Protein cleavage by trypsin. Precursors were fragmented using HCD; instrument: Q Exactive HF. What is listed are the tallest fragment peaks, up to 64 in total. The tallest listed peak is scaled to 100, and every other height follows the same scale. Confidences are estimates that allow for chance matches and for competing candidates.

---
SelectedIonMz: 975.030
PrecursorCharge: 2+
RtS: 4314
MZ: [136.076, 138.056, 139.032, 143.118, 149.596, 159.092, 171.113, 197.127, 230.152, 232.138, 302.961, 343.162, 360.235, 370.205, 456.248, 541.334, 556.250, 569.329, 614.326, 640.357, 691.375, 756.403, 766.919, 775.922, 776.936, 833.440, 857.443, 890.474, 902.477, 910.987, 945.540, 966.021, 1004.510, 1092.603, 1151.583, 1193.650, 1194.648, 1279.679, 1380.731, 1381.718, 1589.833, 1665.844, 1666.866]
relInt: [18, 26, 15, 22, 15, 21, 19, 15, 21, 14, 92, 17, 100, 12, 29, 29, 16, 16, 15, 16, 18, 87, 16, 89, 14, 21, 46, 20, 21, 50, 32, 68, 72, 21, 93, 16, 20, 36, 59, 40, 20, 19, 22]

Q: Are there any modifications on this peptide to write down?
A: Modifications to report: none.

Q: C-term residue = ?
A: Lysine (K).

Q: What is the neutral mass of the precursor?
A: Take the m/z, subtract 1.00728, multiply what remains by 2, and you get 1948.045 Da.

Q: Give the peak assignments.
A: a2 (143.12); b2 (171.11); internal TK (230.15); y3 (360.24); b5 (456.25); a6 (541.33); b6 (569.33); y7 (756.40); y14-H2O++ (766.92); y14++ (775.92); y15++ (833.44); y8 (857.44); b9 (945.54); precursor-H2O++ (966.02); y9 (1004.51); b10 (1092.60); y10 (1151.58); b11 (1193.65); b11 isotope (1194.65); y11 (1279.68); y12 (1380.73); b15 (1589.83); y15 (1665.84)

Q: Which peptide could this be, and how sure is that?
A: GLIDGLTKFFTPSPDGRK (confidence 99%)

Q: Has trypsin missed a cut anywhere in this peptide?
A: The number of missed sites is 2: after K8 and R17.

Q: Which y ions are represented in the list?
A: y3, y7, y8, y9, y10, y11, y12, y14 and y15.